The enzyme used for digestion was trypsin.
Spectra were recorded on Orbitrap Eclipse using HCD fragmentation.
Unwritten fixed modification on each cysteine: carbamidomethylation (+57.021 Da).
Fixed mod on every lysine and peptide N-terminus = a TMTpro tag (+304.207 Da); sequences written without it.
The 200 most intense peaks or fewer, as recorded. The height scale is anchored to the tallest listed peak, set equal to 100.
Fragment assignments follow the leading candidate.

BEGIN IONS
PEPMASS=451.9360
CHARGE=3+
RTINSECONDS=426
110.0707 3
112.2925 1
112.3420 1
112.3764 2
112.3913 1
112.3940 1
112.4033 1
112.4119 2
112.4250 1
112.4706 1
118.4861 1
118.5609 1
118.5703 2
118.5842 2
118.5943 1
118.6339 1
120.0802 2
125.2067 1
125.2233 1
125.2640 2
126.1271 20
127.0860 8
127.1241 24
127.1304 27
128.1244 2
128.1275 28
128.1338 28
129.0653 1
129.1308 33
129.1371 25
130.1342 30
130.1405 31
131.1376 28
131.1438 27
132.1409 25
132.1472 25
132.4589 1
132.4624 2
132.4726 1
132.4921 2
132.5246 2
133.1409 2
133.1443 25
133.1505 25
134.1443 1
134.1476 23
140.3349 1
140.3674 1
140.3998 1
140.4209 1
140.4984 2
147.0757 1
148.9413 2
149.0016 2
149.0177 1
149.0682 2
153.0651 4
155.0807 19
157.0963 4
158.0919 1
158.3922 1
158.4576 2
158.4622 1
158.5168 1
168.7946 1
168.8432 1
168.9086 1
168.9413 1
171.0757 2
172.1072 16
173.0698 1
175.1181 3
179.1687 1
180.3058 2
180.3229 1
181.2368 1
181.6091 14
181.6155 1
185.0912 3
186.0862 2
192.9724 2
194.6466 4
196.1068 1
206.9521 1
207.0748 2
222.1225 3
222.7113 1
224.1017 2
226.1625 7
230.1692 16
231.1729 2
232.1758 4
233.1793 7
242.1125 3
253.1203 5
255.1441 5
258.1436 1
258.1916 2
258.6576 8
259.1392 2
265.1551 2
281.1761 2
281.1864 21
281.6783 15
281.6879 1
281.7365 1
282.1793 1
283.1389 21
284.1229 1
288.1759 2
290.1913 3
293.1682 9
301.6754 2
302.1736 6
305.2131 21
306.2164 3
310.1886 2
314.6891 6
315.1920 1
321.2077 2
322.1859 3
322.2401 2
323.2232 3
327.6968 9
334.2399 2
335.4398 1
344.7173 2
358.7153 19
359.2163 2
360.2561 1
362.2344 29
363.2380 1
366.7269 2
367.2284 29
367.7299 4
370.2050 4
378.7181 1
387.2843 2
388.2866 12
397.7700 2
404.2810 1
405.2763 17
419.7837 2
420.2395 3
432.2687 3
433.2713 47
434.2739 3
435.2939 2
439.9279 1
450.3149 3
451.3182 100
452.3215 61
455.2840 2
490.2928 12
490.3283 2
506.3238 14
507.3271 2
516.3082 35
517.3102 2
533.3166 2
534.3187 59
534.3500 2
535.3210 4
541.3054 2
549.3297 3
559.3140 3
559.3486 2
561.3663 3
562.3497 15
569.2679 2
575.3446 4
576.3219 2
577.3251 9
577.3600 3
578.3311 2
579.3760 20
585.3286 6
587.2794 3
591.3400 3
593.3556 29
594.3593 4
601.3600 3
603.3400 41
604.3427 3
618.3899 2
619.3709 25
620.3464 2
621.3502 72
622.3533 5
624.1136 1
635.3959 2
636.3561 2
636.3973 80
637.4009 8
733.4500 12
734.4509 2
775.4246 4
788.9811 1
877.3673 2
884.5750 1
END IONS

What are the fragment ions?
226.1625 = y1^2+ +K, 579.3760 = y2 +Q, 290.1913 = y2^2+, 636.3973 = y3 +G, 733.4500 = y4 +P, 367.2284 = y4^2+, 362.2344 = b1 +G, 433.2713 = b2 +A, 534.3187 = b3 +T, 621.3502 = b4 +S, 775.4246 = b6 +PG, 561.3663 = y2-H2O, 562.3497 = y2-NH3, 281.6783 = y2-NH3^2+, 618.3899 = y3-H2O, 619.3709 = y3-NH3, 310.1886 = y3-NH3^2+, 358.7153 = y4-NH3^2+, 516.3082 = b3-H2O, 603.3400 = b4-H2O, 334.2399 = a1, 405.2763 = a2, 506.3238 = a3, 593.3556 = a4, 127.0860 = int(PG-CO), 155.0807 = int(PG), 157.0963 = int(SP-CO), 158.0919 = int(GQ-CO), 185.0912 = int(SP), 186.0862 = int(GQ), 224.1017 = int(SPG-H2O), 242.1125 = int(SPG), 283.1389 = int(PGQ), 305.2131 = intact tag, 126.1271 = reporter, 127.1241 = reporter, 127.1304 = reporter, 128.1244 = reporter, 128.1275 = reporter, 128.1338 = reporter, 129.1308 = reporter, 129.1371 = reporter, 130.1342 = reporter, 130.1405 = reporter, 131.1376 = reporter, 131.1438 = reporter, 132.1409 = reporter, 132.1472 = reporter, 133.1409 = reporter, 133.1443 = reporter, 133.1505 = reporter, 134.1443 = reporter, 134.1476 = reporter, 282.1793 = y2-NH3^2+ 13C, 306.2164 = intact tag 13C, 359.2163 = y4-NH3^2+ 13C, 363.2380 = b1 13C, 367.7299 = y4^2+ 13C, 434.2739 = b2 13C, 507.3271 = a3 13C, 517.3102 = b3-H2O 13C, 535.3210 = b3 13C, 594.3593 = a4 13C, 604.3427 = b4-H2O 13C, 622.3533 = b4 13C, 637.4009 = y3 13C, 734.4509 = y4 13C

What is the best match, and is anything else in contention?
* GATSPGQK (0.99)

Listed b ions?
b1, b2, b3, b4 and b6.

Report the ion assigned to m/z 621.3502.
m/z 621.3502 corresponds to b4, i.e. the first 4 residues (GATS), charge 1+.